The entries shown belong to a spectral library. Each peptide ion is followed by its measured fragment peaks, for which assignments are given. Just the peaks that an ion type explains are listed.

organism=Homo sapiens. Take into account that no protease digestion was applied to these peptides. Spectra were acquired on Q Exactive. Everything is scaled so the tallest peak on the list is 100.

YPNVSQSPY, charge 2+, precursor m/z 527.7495
136.08;10% Y immonium
157.10;4% internal SP-CO
182.08;6% y1+
185.09;5% internal SP
186.12;2% internal NV-CO
212.10;13% internal PN
214.12;2% internal NV
216.10;3% internal SQ
233.13;6% a2+
261.12;5% b2+
279.13;100% y2+
285.12;3% internal SQS-H2O
303.13;2% internal SQS
311.17;16% internal PNV
366.17;8% y3+
375.17;11% b3+
398.20;4% internal PNVS
446.24;11% a4+
474.24;16% b4+
533.27;2% a5+
543.26;9% b5-H2O+
561.27;8% b5+
613.29;5% internal PNVSQS
671.32;5% b6-H2O+
672.30;3% b6-NH3+
689.32;10% b6+
748.37;3% a7+
758.34;20% b7-H2O+
759.34;13% b7-NH3+
776.36;18% b7+
Assignment confidence: 98%

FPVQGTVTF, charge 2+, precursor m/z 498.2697
166.09;100% y1+
245.13;7% b2+
249.12;7% y2-H2O+
267.13;25% y2+
325.19;13% internal PVQ
472.25;8% b4+
582.32;6% internal PVQGTV
612.31;16% b6-H2O+
630.32;12% b6+
711.38;12% b7-H2O+
812.43;8% b8-H2O+
830.44;12% b8+
831.43;30% y8-NH3+
Assignment confidence: 85%

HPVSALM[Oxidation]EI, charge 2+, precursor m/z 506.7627
132.10;14% y1+
169.13;4% internal PV-CO
197.13;20% internal PV
235.12;18% b2+
243.13;40% y2-H2O+
259.07;6% internal M[Oxidation]E-H2O
277.08;15% internal M[Oxidation]E
284.16;4% internal PVS
316.18;12% b3-H2O+
334.19;4% b3+
355.20;4% internal PVSA
376.69;8% b7++
390.17;4% y3-H2O+
408.18;3% y3+
468.28;7% internal PVSAL
474.25;9% b5-H2O+
474.76;6% p-CH4SO++
492.26;26% b5+
577.35;14% a6+
587.33;25% b6-H2O+
605.34;100% b6+
688.38;8% b7-CH4SO+
734.37;20% b7-H2O+
752.38;32% b7+
811.45;5% y8-CH4SO+
817.42;21% b8-CH4SO+
863.40;14% b8-H2O+
881.42;25% b8+
Assignment confidence: 99%

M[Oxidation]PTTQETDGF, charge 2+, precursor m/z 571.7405
166.09;100% y1+
181.10;15% b2-CH4SO+
205.10;12% y2-H2O+
223.11;65% y2+
245.10;20% b2+
320.13;13% y3-H2O+
338.14;12% y3+
421.18;10% y4-H2O+
447.20;27% b4+
511.25;12% b5-CH4SO+
557.24;21% b5-H2O+
575.24;23% b5+
640.30;28% b6-CH4SO+
704.29;33% b6+
856.36;21% b8-CH4SO+
920.37;15% b8+
Assignment confidence: 99%

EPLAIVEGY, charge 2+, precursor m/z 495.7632
136.08;85% Y immonium
157.13;4% internal LA-CO
182.08;100% y1+
183.15;3% internal PL-CO
185.13;11% internal LA
185.17;2% internal IV-CO
201.12;6% internal VE-CO
209.09;9% b2-H2O+
211.14;9% internal PL
213.16;4% internal IV
229.12;9% internal VE
239.10;58% y2+
282.18;45% internal PLA
286.14;5% internal VEG
322.18;20% b3-H2O+
340.19;4% b3+
350.13;7% y3-H2O+
383.23;4% a4+
393.21;76% b4-H2O+
395.27;13% internal PLAI
411.22;31% b4+
506.30;32% b5-H2O+
524.31;32% b5+
595.38;4% a6+
605.37;4% b6-H2O+
623.38;16% b6+
752.42;3% b7+
Assignment confidence: 99%

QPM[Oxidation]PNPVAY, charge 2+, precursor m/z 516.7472
136.08;85% Y immonium
182.08;55% y1+
212.10;4% internal PN
245.09;30% internal PM[Oxidation]
253.12;20% y2+
334.18;6% y3-H2O+
356.13;17% b3-NH3+
359.14;4% internal M[Oxidation]PN
373.16;4% b3+
566.24;42% b5-H2O+
567.22;37% b5-NH3+
584.25;100% b5+
663.29;5% b6-H2O+
752.37;6% a7+
762.36;8% b7-H2O+
780.37;5% b7+
833.39;5% b8-H2O+
851.40;5% b8+
Assignment confidence: 99%